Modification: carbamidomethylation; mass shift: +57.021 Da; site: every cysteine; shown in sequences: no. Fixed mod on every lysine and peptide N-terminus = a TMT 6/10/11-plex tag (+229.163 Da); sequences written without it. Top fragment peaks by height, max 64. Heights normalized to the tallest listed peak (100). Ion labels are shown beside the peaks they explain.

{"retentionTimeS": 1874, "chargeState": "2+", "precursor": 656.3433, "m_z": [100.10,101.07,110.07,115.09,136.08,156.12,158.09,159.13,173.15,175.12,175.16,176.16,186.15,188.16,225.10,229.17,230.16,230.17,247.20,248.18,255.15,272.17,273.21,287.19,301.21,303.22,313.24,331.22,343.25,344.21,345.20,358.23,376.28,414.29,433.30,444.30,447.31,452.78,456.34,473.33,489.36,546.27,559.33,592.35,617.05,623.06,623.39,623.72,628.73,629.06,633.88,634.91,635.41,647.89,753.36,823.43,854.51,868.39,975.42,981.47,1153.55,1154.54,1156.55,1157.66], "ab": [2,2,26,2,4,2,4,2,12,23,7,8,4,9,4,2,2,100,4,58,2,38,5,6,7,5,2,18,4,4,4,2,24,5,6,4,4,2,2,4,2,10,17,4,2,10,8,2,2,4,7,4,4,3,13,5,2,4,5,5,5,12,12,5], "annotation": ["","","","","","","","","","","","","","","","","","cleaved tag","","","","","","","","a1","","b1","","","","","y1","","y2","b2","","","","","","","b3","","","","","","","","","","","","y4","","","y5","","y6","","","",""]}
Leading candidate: TLDCCGK
Reliability: fairly confident
Other contenders: -
PTMs: only the fixed ones
Calculated mass: 1310.6728 Da
Share of listed intensity explained: 34%
Bond coverage: 5 of 6
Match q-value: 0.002
Organism: Oreochromis niloticus
Order taken from the database: none

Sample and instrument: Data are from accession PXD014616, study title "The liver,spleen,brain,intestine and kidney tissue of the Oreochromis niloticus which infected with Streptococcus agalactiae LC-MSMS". Species sampled: Oreochromis niloticus niloticus. Digestion was done with trypsin. The measurements used Q Exactive as the mass spectrometer and HCD for fragmentation.